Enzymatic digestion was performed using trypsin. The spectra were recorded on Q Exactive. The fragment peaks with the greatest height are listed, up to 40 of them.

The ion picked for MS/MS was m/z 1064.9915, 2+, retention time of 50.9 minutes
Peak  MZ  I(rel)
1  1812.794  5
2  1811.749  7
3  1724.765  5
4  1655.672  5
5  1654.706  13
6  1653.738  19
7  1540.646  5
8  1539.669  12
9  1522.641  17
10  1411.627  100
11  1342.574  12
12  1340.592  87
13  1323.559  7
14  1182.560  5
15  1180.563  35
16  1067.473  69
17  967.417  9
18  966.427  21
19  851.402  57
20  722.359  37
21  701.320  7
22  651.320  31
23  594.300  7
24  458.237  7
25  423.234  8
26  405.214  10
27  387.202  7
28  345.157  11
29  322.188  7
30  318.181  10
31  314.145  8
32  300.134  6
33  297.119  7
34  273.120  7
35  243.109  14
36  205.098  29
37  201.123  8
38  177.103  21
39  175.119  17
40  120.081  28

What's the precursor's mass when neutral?
The m/z less the proton mass (1.00728), all multiplied by 2, is 2127.968 Da.

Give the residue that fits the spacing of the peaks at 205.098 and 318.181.
Spacing 113.083 -> leucine or isoleucine (L/I), residue mass 113.084.

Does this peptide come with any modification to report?
Yes: carbamidomethylation on C9.

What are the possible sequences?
{"GFLSANQAC(+57.02)LTDEAGGNTFR": 0.99}

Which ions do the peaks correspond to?
y13 = 1411.627 | y12 = 1340.592 | y10 = 1067.473 | y8 = 851.402 | y7 = 722.359 | y11 = 1180.563 | y6 = 651.320 | b2 = 205.098 | imm F = 120.081 | y9 = 966.427 | a2 = 177.103 | y15 = 1653.738 | y1 = 175.119 | NQ internal = 243.109 | AC(+57.02)L internal = 345.157 | b4 = 405.214 | b3 = 318.181 | y3 = 423.234 | LS internal = 201.123 | ANQ internal = 314.145 | b4-H2O = 387.202 | y2 = 322.188 | b5-H2O = 458.237 | b7-NH3 = 701.320 | y5 = 594.300 | y12-NH3 = 1323.559 | SAN internal = 273.120 | y16 = 1724.765